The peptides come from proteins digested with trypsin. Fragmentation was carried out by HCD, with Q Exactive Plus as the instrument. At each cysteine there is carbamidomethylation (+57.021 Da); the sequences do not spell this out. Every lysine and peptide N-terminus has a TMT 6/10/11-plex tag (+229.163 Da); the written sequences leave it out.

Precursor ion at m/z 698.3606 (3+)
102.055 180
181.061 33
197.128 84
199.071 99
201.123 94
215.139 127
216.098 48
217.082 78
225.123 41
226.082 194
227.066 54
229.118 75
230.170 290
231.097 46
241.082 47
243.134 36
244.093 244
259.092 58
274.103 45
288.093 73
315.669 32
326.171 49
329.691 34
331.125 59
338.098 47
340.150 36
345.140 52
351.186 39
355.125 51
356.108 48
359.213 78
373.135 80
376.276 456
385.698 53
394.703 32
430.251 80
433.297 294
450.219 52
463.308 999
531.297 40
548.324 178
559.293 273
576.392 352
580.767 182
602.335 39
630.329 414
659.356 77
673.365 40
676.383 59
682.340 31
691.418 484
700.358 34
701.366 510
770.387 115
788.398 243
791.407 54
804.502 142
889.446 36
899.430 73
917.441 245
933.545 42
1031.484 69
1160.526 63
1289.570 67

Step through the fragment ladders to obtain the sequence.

Neutral mass 2092.060 Da (precursor m/z 698.3606, 3+).

The y ladder begins at 19.018 (water plus a proton) and is read from the C-terminus:
y1 376.276: +357.258 = K(+229.16)
y2 463.308: +87.032 = S
y3 576.392: +113.084 = L/I
y4 691.418: +115.026 = D
y5 804.502: +113.084 = L/I
y6 933.545: +129.043 = E
What remains between the final y ion and the whole peptide (MH+)? 1159.52 = a stretch of undetermined residues

b-ion ladder, read starting at the N-terminus, from a single proton (1.007):
b1 359.213: +358.206 = E with the terminal +229.16
b2 430.251: +71.038 = A
b3 559.293: +129.042 = E
b4 630.329: +71.036 = A
b5 701.366: +71.037 = A
b6 788.398: +87.032 = S
b7 917.441: +129.043 = E
b8 1031.484: +114.043 = N
b9 1160.526: +129.042 = E
b10 1289.570: +129.044 = E

The match is EAEAASENEEIDISK (calculated mass 2092.058 Da). The ladders do not distinguish L from I.

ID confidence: 99%
Fragment matches: y1 (376.28); y2 (463.31); y3 (576.39); y4 (691.42); y5 (804.50); y6 (933.55); b1 (359.21); b2 (430.25); b3 (559.29); b4 (630.33); b5 (701.37); b6 (788.40); b7 (917.44); b8 (1031.48); b9 (1160.53); b10 (1289.57); b6-H2O (770.39); b7-H2O (899.43); a3 (531.30); a4 (602.34); a7 (889.45); int(SE-H2O) (199.07); int(IS) (201.12); int(EI-CO) (215.14); int(EN-CO) (216.10); int(SE) (217.08); int(EI-H2O) (225.12); int(EN-H2O) (226.08); int(ID) (229.12); int(EE-CO) (231.10); int(EE-H2O) (241.08); int(EI) (243.13); int(EN) (244.09); int(EE) (259.09); int(SEN) (331.13); int(ENE-H2O) (355.13); int(ENE) (373.14); Imm-E (102.06); cleaved tag (230.17)